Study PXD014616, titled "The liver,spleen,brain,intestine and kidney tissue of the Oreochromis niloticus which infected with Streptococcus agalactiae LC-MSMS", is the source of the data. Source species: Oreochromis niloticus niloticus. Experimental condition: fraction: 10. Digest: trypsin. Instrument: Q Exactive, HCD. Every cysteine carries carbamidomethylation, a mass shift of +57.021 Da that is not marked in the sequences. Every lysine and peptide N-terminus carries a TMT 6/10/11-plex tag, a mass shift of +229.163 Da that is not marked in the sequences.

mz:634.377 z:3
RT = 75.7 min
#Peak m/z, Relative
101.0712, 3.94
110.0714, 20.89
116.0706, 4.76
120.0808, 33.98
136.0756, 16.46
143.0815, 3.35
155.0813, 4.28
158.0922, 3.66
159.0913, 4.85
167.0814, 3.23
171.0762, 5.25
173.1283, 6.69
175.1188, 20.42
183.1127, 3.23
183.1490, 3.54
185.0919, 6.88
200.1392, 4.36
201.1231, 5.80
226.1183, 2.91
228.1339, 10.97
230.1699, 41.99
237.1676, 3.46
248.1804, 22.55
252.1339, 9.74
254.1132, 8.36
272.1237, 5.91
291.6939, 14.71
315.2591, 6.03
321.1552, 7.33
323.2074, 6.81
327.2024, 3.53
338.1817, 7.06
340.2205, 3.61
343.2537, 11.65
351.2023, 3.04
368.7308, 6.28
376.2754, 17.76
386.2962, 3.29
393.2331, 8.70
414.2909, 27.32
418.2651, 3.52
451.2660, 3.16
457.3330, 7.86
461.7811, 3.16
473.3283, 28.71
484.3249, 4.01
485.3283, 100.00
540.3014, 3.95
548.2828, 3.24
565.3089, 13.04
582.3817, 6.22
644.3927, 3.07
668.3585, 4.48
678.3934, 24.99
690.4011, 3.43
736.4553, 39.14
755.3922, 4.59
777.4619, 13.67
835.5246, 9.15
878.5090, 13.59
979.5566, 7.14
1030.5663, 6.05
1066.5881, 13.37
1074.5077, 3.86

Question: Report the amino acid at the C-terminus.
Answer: It is arginine (R).

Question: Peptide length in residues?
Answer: Residues: 16.

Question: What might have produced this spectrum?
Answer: LAAPPGVSTTVLNIYR
Certainty: confident

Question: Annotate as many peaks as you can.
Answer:
* 485.3283 = b3
* 230.1699 = intact tag
* 736.4553 = b6
* 414.2909 = b2
* 678.3934 = y5
* 175.1188 = y1
* 136.0756 = immonium Y
* 777.4619 = y6
* 878.5090 = y7
* 1066.5881 = y9
* 565.3089 = y4
* 343.2537 = b1
* 228.1339 = int. LN
* 252.1339 = int. PPG
* 835.5246 = b7
* 457.3330 = a3
* 321.1552 = y2-NH3
* 979.5566 = y8
* 338.1817 = y2
* 173.1283 = int. TV-CO
* 582.3817 = b4
* 315.2591 = a1
* 201.1231 = int. TV
* 200.1392 = int. LN-CO
* 155.0813 = int. PG
* 158.0922 = y1-NH3
* 327.2024 = int. VLN
* 143.0815 = int. AA
* 386.2962 = a2
* 548.2828 = y4-NH3
* 183.1127 = int. TV-H2O
* 451.2660 = y3
* 351.2023 = int. PPGV

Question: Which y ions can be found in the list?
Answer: y1, y2, y3, y4, y5, y6, y7, y8 and y9.